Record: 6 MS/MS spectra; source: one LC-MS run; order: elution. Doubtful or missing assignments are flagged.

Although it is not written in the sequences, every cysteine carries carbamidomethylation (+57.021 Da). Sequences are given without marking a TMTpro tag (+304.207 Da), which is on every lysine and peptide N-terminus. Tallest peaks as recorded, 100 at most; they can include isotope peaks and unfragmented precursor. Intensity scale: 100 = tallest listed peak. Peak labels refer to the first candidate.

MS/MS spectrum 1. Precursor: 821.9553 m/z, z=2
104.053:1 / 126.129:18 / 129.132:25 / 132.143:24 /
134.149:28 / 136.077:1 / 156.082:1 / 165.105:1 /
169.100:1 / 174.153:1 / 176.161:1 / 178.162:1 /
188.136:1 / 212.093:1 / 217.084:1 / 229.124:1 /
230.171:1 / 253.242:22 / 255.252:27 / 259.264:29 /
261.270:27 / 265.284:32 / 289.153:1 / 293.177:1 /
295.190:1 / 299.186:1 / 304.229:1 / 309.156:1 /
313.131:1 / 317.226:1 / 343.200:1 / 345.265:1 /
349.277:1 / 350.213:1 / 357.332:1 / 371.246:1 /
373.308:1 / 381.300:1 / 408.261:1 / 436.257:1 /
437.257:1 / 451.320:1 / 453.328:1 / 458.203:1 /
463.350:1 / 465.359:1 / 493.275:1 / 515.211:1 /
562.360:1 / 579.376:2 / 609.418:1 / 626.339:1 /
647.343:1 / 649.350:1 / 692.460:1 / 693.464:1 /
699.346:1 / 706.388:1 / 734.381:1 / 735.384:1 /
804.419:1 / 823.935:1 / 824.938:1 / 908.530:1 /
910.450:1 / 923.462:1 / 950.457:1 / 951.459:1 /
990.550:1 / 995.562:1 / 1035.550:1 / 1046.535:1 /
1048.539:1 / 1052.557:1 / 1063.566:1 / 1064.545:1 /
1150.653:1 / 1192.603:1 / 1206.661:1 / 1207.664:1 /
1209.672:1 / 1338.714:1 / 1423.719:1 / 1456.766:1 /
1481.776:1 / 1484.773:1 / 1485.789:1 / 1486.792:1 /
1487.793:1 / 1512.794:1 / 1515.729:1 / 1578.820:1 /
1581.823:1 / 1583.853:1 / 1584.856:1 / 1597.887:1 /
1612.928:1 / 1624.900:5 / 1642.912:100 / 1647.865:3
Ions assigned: imm(M) (104.053), reporter ion (126.129), reporter ion (129.132), reporter ion (132.143), reporter ion (134.149), a1 (408.261), b1 (436.257), b1 M+1 (437.257), y1 (451.320), b2 (493.275), y2 (579.376), b4 (647.343), y3 (692.460), y3 M+1 (693.464), a5 (706.388), b5 (734.381), b5 M+1 (735.384), y5 (908.530), b7 (950.457), b7 M+1 (951.459), y6 (995.562), y7-NH3 (1035.550), y9 (1206.661), y9 M+1 (1207.664)
Best match: MGPGSSELQK picked at isotope +1 (confidence 85%)
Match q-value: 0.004

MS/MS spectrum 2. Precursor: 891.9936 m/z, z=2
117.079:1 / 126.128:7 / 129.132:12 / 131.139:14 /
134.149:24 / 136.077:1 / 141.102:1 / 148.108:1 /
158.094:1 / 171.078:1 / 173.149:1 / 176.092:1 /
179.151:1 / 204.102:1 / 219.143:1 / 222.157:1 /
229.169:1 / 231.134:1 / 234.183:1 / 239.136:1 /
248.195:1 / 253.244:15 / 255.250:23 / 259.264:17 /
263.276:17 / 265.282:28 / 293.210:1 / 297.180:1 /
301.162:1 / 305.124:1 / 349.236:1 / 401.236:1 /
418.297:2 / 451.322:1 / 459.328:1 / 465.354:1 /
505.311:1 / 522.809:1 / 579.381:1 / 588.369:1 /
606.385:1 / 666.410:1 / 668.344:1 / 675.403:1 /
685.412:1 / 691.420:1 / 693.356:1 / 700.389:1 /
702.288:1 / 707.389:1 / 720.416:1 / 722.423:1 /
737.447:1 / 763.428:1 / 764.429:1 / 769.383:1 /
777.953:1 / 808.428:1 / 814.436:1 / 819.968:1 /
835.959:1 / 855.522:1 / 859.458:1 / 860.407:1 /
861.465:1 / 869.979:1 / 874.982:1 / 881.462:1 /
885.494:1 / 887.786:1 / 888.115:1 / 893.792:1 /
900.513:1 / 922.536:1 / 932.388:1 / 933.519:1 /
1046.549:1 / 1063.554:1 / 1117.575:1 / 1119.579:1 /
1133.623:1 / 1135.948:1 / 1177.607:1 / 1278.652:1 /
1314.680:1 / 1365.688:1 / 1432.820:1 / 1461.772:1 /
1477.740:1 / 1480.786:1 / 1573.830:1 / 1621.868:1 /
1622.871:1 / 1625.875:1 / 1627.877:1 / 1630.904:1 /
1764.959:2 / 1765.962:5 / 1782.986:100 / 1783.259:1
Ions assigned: reporter ion (126.128), reporter ion (129.132), reporter ion (131.139), reporter ion (134.149), imm(Y) (136.077), b1 (418.297), y1 (451.322), y2 (579.381), b3-H2O (588.369), b3 (606.385), y3 (666.410), b4 (720.416), y4 (737.447), y5 (900.513), b6 (1046.549), y6 (1063.554), b7 (1117.575), y7 (1177.607), y8 (1278.652), b9-H2O (1314.680), y9 (1365.688), precursor (1782.986)
Best match: ISTNYYASQK (confidence 85%)
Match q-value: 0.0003
Protein's organism: Cricetulus griseus
Termini: one end was not made by the enzyme

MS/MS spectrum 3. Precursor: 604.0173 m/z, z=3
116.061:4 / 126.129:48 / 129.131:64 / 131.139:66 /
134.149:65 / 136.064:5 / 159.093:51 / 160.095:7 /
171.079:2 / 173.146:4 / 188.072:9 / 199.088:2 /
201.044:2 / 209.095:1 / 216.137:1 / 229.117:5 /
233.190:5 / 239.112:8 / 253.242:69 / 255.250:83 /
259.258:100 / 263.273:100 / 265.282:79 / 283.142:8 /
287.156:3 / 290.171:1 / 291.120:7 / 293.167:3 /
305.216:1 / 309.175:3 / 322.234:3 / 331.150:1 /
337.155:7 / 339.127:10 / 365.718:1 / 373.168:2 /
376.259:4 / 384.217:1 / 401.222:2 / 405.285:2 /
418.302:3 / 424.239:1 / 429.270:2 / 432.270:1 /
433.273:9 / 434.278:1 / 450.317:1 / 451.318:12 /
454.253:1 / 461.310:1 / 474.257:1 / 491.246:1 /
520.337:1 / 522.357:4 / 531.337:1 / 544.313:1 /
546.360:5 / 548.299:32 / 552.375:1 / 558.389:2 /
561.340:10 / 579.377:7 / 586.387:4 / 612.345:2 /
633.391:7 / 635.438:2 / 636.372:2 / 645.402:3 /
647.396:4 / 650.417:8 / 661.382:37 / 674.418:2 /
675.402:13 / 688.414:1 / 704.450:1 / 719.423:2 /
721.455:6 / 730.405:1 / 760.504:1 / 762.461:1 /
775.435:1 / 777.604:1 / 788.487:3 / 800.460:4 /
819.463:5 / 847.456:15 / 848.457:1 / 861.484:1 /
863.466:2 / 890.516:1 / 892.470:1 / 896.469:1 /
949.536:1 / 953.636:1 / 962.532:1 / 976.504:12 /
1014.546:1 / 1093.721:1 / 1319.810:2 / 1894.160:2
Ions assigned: reporter ion (126.129), reporter ion (129.131), reporter ion (131.139), reporter ion (134.149), imm(W) (159.093), imm(W) M+1 (160.095), intact tag (305.216), b1 (433.273), b1 M+1 (434.278), y1 (451.318), b2 (548.299), y2 (579.377), a3 (633.391), y3 (650.417), b3 (661.382), y4 (721.455), a4 (819.463), b4 (847.456), b4 M+1 (848.457), b5 (976.504)
Best match: QDLWELAAQK (confidence 99%)
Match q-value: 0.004
Protein's organism: Cricetulus griseus
Termini: one end was not made by the enzyme

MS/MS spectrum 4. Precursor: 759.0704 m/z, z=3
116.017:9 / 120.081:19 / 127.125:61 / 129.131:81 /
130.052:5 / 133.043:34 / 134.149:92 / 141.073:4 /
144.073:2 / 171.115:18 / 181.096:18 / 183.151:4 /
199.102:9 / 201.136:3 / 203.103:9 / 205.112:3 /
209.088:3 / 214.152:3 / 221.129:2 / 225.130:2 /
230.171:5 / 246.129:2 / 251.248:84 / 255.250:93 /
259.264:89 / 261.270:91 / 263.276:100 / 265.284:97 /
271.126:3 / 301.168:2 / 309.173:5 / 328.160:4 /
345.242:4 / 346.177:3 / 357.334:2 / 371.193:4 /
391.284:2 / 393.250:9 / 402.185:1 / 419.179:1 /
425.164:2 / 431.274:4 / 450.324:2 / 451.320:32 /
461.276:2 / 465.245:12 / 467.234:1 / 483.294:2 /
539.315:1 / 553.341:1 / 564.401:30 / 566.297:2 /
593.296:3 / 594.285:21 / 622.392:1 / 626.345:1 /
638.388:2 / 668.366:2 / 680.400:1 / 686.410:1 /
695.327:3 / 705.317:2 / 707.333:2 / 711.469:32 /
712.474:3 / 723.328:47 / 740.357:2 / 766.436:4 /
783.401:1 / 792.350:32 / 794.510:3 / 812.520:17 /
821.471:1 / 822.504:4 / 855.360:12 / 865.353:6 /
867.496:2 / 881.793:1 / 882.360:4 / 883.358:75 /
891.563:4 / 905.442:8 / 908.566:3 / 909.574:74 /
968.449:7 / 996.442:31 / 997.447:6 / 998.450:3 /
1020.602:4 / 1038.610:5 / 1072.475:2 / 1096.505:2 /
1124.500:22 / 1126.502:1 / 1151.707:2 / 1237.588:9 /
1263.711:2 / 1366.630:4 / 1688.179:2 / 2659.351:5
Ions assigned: imm(F) (120.081), reporter ion (127.125), reporter ion (129.131), imm(C(cam)) (133.043), reporter ion (134.149), int. PTF (346.177), int. QLE (371.193), y1 (451.320), b1 (465.245), y2 (564.401), a2 (566.297), b2 (594.285), a3 (695.327), b3-H2O (705.317), y3 (711.469), y3 M+1 (712.474), b3 (723.328), y4-H2O (794.510), y4 (812.520), a4 (855.360), b4-H2O (865.353), b4 (883.358), y5-H2O (891.563), y5 (909.574), a5 (968.449), b5 (996.442), b5 M+1 (997.447), b5 M+2 (998.450), y6-H2O (1020.602), y6 (1038.610), a6 (1096.505), b6 (1124.500), y7 (1151.707), b7 (1237.588), b8 (1366.630)
Best match: CEECIQLEPTFIK (confidence 99%)
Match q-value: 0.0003
Termini: one end was not made by the enzyme

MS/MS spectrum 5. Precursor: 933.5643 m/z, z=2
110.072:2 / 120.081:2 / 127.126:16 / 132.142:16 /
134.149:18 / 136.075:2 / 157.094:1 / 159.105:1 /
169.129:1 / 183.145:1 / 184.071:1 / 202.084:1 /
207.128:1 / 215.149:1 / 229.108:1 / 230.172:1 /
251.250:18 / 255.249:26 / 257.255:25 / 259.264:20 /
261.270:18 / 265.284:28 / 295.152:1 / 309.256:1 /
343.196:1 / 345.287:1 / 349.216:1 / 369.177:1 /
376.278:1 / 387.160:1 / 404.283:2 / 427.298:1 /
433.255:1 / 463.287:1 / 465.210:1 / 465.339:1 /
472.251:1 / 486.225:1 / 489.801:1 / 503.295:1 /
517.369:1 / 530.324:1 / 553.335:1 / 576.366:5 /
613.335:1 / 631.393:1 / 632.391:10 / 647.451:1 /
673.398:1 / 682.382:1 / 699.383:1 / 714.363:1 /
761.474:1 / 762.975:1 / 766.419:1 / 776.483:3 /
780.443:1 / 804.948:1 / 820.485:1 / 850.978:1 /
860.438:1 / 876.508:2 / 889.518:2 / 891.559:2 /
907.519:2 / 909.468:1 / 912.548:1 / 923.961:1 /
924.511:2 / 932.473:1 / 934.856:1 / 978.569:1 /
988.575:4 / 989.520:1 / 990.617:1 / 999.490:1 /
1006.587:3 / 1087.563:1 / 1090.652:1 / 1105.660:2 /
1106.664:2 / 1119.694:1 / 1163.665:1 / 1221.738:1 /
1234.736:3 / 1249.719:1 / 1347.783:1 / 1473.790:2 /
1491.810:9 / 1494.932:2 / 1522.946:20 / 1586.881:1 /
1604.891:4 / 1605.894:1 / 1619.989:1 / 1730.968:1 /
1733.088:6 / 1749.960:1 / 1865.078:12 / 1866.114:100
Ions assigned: imm(F) (120.081), reporter ion (127.126), reporter ion (132.142), reporter ion (134.149), b1 (404.283), b2 (517.369), b3 (632.391), y4 (776.483), b5 (876.508), y6 (990.617), b7 (1090.652), y8 (1234.736), b8 (1522.946), b9 (1619.989), b10 (1733.088), precursor (1866.114)
Best match: VLDPFTIKPLD (confidence 65%) / VIDPFTIKPLD (confidence 25%)
Leucine and isoleucine cannot be told apart here.

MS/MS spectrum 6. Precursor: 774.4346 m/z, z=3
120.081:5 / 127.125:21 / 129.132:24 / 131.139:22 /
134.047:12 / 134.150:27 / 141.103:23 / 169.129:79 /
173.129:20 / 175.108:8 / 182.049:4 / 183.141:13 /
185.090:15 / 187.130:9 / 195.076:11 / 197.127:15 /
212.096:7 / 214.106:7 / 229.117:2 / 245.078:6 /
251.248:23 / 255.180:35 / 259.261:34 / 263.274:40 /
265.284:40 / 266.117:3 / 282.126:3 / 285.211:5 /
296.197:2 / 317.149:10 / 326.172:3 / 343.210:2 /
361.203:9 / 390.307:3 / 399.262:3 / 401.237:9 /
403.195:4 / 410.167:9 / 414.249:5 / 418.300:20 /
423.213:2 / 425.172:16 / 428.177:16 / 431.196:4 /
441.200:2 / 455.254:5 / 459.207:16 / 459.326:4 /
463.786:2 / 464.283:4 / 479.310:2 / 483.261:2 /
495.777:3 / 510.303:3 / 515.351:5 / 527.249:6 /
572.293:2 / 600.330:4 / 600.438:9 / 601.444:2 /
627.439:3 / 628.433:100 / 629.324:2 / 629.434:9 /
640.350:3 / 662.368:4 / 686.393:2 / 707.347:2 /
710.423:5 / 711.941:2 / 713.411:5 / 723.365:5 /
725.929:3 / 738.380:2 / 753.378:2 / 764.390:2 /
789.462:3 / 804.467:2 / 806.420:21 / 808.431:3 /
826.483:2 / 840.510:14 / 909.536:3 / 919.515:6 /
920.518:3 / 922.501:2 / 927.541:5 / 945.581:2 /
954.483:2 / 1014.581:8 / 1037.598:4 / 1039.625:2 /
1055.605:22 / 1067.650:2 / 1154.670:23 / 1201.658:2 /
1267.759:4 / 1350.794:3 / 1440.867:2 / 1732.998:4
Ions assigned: reporter ion (127.125), reporter ion (129.132), reporter ion (131.139), reporter ion (134.150), y2-H2O (245.078), int. IPD (326.172), a1 (390.307), b1 (418.300), int. PDSQ (428.177), y4-H2O (441.200), y4 (459.207), b2 (515.351), int. PDSQV (527.249), y5 (572.293), a3 (600.438), a3 M+1 (601.444), b3 (628.433), b3 M+1 (629.434), b5 (840.510), b6-H2O (909.536), b6 (927.541), b7-H2O (1037.598), b7 (1055.605), b8 (1154.670), b9 (1267.759), b10-H2O (1350.794), b14-NH3 (1732.998)
Best match: LPIPDSQVLTVNPALPVED (confidence 99%)
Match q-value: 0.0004
Termini: one end was not made by the enzyme

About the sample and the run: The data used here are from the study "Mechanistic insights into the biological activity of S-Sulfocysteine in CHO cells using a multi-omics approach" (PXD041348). This sample is of Cricetulus griseus origin. The proteins had been digested by trypsin. Instrument of acquisition: timsTOF Pro.